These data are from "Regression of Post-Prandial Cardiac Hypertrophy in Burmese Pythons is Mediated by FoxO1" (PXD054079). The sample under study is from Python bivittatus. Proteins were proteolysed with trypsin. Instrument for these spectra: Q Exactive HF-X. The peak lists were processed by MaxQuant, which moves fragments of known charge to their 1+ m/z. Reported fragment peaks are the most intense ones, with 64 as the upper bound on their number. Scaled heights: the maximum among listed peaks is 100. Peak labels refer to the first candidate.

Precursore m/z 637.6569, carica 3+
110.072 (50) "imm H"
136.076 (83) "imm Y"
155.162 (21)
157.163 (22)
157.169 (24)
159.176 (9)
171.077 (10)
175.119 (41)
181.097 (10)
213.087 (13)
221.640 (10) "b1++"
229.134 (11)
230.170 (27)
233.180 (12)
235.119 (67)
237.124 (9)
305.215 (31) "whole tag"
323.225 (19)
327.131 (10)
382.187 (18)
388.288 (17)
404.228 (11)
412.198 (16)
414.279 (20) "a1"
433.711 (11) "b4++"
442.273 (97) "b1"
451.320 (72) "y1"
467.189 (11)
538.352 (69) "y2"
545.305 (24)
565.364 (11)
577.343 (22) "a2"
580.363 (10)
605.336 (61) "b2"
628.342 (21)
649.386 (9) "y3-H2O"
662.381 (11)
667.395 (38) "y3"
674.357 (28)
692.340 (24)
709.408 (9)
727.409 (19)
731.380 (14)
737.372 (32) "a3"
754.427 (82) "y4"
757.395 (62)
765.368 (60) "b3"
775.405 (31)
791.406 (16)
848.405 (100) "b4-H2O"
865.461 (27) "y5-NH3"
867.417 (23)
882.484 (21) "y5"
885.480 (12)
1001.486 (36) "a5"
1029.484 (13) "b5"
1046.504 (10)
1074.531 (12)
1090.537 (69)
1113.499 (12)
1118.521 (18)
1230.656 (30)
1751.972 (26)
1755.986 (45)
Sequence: (+304.21)-HYC(+57.02)TYQSESK(+304.21) 0.99
Theoretical neutral mass: 1909.9489 Da; Bonds covered: 9 of 9; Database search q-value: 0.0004; Protein match: Rho GTPase-activating protein 26 (LOC103061979, A0A9F2WCR0); Residues: 287-296; Precursor neutral mass: 1909.949 Da